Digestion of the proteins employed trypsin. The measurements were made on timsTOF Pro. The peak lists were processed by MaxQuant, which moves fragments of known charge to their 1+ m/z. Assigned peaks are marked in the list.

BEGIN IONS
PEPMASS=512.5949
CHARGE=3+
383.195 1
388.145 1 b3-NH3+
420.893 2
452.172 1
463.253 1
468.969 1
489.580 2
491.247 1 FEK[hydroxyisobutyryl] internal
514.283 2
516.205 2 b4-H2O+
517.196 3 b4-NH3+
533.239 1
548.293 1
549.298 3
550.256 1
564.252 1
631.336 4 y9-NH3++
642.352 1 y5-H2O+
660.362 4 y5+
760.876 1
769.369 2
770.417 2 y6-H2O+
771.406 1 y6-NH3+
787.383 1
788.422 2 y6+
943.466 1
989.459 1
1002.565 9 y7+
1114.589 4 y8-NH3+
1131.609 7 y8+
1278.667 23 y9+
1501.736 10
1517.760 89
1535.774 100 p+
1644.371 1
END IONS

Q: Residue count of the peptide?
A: Residue count: 11.

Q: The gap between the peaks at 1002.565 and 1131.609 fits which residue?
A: The spacing comes out at 129.044. That corresponds to glutamate (E), residue mass 129.043.

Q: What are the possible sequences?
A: QEFEK[hydroxyisobutyryl]QDELKR, 0.90

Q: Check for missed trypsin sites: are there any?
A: 1 in total, after K10.